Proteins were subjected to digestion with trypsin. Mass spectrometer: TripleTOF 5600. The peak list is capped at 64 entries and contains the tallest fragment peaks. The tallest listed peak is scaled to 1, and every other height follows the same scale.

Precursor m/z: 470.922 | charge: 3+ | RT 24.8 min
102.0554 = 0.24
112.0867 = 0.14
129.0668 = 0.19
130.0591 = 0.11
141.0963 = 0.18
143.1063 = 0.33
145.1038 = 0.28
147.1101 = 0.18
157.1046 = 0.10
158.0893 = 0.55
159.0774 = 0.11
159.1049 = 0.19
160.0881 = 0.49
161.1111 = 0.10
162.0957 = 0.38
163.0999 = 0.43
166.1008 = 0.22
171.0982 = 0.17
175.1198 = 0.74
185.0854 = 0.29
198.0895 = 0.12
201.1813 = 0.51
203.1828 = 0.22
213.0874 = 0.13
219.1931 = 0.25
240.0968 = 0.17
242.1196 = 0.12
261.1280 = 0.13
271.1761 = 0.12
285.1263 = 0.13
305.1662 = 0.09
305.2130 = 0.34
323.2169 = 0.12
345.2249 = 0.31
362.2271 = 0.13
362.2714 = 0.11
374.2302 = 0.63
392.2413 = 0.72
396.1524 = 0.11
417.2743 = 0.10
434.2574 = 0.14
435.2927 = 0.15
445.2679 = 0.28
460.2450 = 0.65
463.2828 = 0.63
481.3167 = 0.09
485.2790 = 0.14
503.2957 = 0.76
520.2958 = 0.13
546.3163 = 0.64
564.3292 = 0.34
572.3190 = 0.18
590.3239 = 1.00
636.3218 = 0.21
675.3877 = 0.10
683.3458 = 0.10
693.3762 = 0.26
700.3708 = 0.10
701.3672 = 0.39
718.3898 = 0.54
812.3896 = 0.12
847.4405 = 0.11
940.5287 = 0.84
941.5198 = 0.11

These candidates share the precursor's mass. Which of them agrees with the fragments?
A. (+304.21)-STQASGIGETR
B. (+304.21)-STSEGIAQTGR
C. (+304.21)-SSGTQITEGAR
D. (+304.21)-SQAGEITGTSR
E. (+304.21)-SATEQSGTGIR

E, peptide (+304.21)-SATEQSGTGIR. Match counts for b and y ions: 2 for A, 2 for B, 2 for C, 3 for D and 10 for E.

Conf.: near certain
Ion assignments:
  102.0554 immonium E
  112.0867 immonium R-17
  158.0893 y1-17
  159.0774 int GT
  175.1198 y1
  271.1761 y2-17
  305.2130 intact tag
  345.2249 y3
  392.2413 b1
  435.2927 a2
  445.2679 b2-18
  463.2828 b2
  485.2790 y5-18
  503.2957 y5
  546.3163 b3-18
  564.3292 b3
  572.3190 y6-18
  590.3239 y6
  693.3762 b4
  700.3708 y7-18
  701.3672 y7-17
  718.3898 y7
  847.4405 y8